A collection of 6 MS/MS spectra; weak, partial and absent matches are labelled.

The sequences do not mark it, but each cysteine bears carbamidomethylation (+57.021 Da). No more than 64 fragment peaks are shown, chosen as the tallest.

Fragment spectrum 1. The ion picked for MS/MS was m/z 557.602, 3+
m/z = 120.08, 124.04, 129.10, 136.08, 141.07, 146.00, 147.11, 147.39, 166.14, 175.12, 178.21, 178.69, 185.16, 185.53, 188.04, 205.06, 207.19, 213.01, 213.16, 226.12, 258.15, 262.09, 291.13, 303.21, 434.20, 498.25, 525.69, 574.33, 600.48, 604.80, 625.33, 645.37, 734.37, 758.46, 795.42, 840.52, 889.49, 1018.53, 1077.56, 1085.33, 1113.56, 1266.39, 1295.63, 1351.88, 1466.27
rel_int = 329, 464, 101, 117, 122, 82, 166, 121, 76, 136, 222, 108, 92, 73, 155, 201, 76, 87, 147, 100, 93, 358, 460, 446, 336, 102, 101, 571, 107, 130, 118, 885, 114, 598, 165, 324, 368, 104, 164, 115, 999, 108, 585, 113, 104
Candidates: {"GM(+15.99)GLSMGMMLAGVDKR as its M+1 isotope": "near certain, 99%"}
Formula: C67H120N20O21S4 | Calculated monoisotopic mass: 1668.7820 Da | Share of listed intensity explained: 44%
Fragment matches:
- y1, 175.12
- y2, 303.21
- y5, 574.33
- y6, 645.37
- y7, 758.46
- y8, 889.49
- y10, 1077.56
- y11++, 604.80
- y12, 1295.63
- b2, 205.06
- b3, 262.09
- b2-CH4SO, 141.07
- internal-GLS, 258.15

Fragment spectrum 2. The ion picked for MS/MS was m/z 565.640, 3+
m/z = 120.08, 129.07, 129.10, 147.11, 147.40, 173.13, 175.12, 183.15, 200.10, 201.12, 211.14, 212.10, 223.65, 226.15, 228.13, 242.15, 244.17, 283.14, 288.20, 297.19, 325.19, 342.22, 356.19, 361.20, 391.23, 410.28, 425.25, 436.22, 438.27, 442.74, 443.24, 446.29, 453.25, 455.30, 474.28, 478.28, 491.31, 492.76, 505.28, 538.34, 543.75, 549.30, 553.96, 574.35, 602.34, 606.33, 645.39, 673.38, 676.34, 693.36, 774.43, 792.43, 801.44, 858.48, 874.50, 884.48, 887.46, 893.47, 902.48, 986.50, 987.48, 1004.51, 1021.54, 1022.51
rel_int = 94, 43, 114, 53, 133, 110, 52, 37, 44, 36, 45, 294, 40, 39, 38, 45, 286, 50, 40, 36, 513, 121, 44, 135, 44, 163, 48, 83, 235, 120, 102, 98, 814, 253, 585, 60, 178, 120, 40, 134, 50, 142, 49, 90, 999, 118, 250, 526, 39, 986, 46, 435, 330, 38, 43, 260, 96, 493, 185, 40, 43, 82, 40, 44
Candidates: {"RFGIQAQTVSTNFPK as its M+1 isotope": "near certain, 99%"}
Formula: C76H120N22O22 | Calculated monoisotopic mass: 1692.8948 Da | Share of listed intensity explained: 59%
Fragment matches:
- y1, 147.11
- y2, 244.17
- y3, 391.23
- y4, 505.28
- y5, 606.33
- y6, 693.36
- y7, 792.43
- y8, 893.47
- b3, 361.20
- b4, 474.28
- b5, 602.34
- b6, 673.38
- b7, 801.44
- b8, 902.48
- y1-H2O, 129.10
- y2-H2O, 226.15
- y9-NH3, 1004.51
- b8-H2O, 884.48
- b8-H2O++, 442.74
- b8-NH3++, 443.24
- a4, 446.29
- a5, 574.35
- internal-TV-CO, 173.13
- internal-QA, 200.10
- internal-TV, 201.12
- internal-IQ, 242.15
- immonium F, 120.08

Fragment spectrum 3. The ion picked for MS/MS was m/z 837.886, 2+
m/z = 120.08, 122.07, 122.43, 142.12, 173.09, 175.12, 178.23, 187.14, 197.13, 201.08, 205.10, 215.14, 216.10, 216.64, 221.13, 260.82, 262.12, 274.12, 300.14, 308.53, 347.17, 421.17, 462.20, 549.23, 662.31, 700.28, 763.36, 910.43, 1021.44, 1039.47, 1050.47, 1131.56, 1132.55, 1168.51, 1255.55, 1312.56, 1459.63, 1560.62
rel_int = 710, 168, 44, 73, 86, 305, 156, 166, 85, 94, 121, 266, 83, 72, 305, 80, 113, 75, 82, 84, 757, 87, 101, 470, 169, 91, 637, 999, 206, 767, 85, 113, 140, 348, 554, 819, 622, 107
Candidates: {"LTFGSEEFTLSDGDR as its M+1 isotope": "near certain, 99%"}
Formula: C72H108N18O28 | Calculated monoisotopic mass: 1672.7580 Da | Share of listed intensity explained: 77%
Fragment matches:
- y1, 175.12
- y3, 347.17
- y4, 462.20
- y5, 549.23
- y6, 662.31
- y7, 763.36
- y8, 910.43
- y9, 1039.47
- y10, 1168.51
- y11, 1255.55
- y12, 1312.56
- y13, 1459.63
- b2, 215.14
- b2-H2O, 197.13
- a2, 187.14
- internal-FG, 205.10
- immonium F, 120.08

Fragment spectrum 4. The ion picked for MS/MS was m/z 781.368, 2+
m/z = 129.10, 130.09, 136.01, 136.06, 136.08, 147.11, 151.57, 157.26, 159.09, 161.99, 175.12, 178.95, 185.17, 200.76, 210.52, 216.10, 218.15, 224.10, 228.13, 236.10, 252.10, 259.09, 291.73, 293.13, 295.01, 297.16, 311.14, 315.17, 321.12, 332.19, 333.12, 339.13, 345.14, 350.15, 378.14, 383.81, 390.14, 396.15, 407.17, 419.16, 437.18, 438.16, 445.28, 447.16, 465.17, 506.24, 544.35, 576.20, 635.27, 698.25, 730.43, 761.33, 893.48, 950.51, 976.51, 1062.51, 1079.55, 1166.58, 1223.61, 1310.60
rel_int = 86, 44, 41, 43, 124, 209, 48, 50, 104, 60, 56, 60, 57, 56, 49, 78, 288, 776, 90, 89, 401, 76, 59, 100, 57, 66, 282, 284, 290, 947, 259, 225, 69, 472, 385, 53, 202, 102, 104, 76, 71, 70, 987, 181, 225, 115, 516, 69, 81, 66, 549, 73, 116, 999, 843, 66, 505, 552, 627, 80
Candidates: {"N(-17.03)GPSGSEGYWVINAK": "likely, 70%"}
Fragment matches:
- y1, 147.11
- y2, 218.15
- y3, 332.19
- y4, 445.28
- y5, 544.35
- y6, 730.43
- y7, 893.48
- y8, 950.51
- y9, 1079.55
- y10, 1166.58
- y11, 1223.61
- b3, 252.10
- b4, 339.13
- b5, 396.15
- y1-H2O, 129.10
- y1-NH3, 130.09
- y3-NH3, 315.17
- y9-NH3, 1062.51
- b4-H2O, 321.12
- b5-H2O, 378.14
- b6-H2O, 465.17
- a3, 224.10
- a4, 311.14
- internal-IN, 228.13
- internal-YW, 350.15
- internal-GYW, 407.17
- internal-GYWV, 506.24
- immonium Y, 136.08
- immonium W, 159.09

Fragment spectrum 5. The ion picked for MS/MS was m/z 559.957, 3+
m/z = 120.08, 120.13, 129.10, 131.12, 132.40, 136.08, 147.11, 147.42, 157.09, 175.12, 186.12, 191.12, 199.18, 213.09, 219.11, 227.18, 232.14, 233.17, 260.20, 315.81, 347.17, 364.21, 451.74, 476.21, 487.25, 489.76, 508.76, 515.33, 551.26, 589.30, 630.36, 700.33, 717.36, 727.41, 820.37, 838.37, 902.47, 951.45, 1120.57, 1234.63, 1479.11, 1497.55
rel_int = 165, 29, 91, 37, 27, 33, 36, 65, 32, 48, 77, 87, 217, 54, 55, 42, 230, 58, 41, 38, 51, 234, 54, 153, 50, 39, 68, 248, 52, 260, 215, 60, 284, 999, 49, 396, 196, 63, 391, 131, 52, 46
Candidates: {"LQN(+0.98)GHSEALPDIQVR": "very likely, 85%"}
Formula: C71H116N22O25 | Calculated monoisotopic mass: 1676.8482 Da | Share of listed intensity explained: 42%
Fragment matches:
- y1, 175.12
- y4, 515.33
- y5, 630.36
- y6, 727.41
- y6++, 364.21
- b5, 551.26
- b8, 838.37
- b9, 951.45
- internal-PD, 213.09

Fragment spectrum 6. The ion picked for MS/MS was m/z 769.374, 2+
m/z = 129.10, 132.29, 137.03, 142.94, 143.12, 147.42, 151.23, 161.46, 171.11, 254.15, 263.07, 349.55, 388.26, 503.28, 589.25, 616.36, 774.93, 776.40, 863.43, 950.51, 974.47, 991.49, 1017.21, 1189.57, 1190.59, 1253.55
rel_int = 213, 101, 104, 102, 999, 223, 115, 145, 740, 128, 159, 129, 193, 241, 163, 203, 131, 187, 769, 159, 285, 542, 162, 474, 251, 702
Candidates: {"AVIDM(+15.99)QSCLDLQK as its M+1 isotope": "near certain, 99%"}
Formula: C63H109N17O23S2 | Calculated monoisotopic mass: 1535.7324 Da | Share of listed intensity explained: 69%
Fragment matches:
- y3, 388.26
- y4, 503.28
- y5, 616.36
- y6, 776.40
- y7, 863.43
- y8, 991.49
- y10, 1253.55
- b2, 171.11
- y1-H2O, 129.10
- y8-NH3, 974.47
- a2, 143.12
- internal-DM(+15.99), 263.07

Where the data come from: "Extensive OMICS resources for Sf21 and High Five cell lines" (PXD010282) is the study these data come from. The study's record names Spodoptera frugiperda and Trichoplusia ni. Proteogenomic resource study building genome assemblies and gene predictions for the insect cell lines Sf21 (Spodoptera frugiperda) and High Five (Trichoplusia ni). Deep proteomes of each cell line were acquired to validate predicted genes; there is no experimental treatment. The proteins had been digested by trypsin. Multiply charged fragments may be listed at their singly charged m/z, since the data were charge-deconvoluted.